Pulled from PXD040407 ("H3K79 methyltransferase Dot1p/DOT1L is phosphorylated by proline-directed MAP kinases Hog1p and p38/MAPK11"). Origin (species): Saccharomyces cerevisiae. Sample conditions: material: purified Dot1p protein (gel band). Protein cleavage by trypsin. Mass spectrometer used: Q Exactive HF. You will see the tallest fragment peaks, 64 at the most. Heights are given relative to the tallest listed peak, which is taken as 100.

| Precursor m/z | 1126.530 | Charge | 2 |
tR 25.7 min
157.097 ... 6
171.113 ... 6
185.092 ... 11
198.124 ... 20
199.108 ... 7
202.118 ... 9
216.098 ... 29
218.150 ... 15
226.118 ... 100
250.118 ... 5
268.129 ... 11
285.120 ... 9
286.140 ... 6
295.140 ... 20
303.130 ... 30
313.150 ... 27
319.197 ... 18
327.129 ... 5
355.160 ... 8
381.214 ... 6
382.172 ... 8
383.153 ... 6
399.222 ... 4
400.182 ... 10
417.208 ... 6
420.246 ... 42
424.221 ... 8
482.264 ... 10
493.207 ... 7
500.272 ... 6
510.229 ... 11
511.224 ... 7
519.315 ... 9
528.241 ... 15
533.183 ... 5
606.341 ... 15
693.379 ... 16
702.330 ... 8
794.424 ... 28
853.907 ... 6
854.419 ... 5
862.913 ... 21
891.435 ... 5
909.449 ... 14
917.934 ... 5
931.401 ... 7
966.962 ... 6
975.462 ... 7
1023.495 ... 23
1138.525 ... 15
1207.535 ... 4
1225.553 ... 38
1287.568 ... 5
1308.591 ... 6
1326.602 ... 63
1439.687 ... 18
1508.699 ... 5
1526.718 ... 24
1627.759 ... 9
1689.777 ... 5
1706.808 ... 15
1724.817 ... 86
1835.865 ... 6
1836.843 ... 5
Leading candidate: TNSPQPTSLTSDNDTSSVTTAK
Match confidence: very high
Calculated monoisotopic mass: 2251.0452 Da
Bonds covered: 19 of 21
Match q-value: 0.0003
From protein: Histone-lysine N-methyltransferase, H3 lysine-79 specific (DOT1, Q04089)
Residues whose order the peaks leave open: T1-N2, A21-K22
Ion assignments: internal PQ = 226.12 | y17 = 1724.82 | y13 = 1326.60 | y4 = 420.25 | y12 = 1225.55 | b3 = 303.13 | b2 = 216.10 | y8 = 794.42 | internal SPQ = 313.15 | y15 = 1526.72 | y10 = 1023.50 | y17++ = 862.91 | internal SPQ-H2O = 295.14 | internal PQ-CO = 198.12 | y14 = 1439.69 | y3 = 319.20 | y7 = 693.38 | b5 = 528.24 | y6 = 606.34 | y17-H2O = 1706.81 | y11 = 1138.53 | y2 = 218.15 | y9 = 909.45 | b5-H2O = 510.23 | internal PTS-H2O = 268.13 | internal SP = 185.09 | b4 = 400.18 | y16 = 1627.76 | y5 = 519.32 | b3-H2O = 285.12 | b4-H2O = 382.17 | internal PQPT = 424.22 | internal PT = 199.11 | y19++ = 975.46 | y19-NH3++ = 966.96 | internal PTS = 286.14 | y17-H2O++ = 853.91 | internal PT-CO = 171.11 | y13-H2O = 1308.59 | internal SP-CO = 157.10 | internal PTSLT = 500.27 | b4-NH3 = 383.15 | y18-NH3 = 1835.87 | y18-H2O++ = 917.93 | y15-H2O = 1508.70 | y9-H2O = 891.44 | y12-H2O = 1207.54 | internal PTSL = 399.22